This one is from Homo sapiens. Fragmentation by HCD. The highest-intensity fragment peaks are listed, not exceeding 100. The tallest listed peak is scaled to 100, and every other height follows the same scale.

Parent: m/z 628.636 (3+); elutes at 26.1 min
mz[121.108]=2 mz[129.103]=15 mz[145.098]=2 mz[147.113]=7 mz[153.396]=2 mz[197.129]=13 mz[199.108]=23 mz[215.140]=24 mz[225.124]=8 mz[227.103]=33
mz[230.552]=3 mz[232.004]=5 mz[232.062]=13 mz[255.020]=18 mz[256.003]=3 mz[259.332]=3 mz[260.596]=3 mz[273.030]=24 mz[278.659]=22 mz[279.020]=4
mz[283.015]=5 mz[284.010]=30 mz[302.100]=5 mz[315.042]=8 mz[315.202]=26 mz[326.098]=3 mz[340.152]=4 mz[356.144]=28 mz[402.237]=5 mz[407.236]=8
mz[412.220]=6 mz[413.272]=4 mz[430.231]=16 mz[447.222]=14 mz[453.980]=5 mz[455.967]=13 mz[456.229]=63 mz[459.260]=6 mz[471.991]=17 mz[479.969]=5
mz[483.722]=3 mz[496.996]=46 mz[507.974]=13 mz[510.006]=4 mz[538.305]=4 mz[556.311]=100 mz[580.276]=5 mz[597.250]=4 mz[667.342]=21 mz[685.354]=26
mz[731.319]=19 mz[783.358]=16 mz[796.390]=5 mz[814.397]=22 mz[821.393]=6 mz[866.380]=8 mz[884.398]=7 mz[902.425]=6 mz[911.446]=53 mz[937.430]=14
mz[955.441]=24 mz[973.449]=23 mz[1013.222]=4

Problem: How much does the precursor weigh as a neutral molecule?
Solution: 1882.886 Da, obtained as 3 × (m/z − 1.00728).

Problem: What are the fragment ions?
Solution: y1 +K (147.113), y3 +PA (315.202), y4 +S (402.237), y5 +G (459.260), y6 +P (556.311), y6 2+ (278.659), y7 +E (685.354), y8 +E (814.397), y9 +P (911.446), y9 2+ (456.229), y16 2+ (821.393), b8 (902.425), b9 +A (973.449), y1-H2O (129.103), y6-H2O (538.305), y7-H2O (667.342), y8-H2O (796.390), y9-H2O 2+ (447.222), b2-H2O (225.124), b3-H2O (340.152), b7-H2O (783.358), b8-H2O (884.398), b9-H2O (955.441), a2 (215.140), internal PE-CO (199.108), internal PE (227.103), internal DGE (302.100), internal PEE (356.144), internal KETA (430.231), internal PEEPGS (597.250)

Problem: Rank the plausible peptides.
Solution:
- ELDGEKETAPEEPGSPAK - very strong, 99%

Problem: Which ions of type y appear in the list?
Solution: y1, y3, y4, y5, y6, y7, y8, y9 and y16.

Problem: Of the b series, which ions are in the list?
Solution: b8 and b9.

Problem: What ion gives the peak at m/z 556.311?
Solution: The signal at m/z 556.311 is annotated y6: the last 6 residues (PGSPAK), charge 1+.

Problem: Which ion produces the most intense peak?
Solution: That's y6 at m/z 556.311, in other words the last 6 residues (PGSPAK), charge 1+.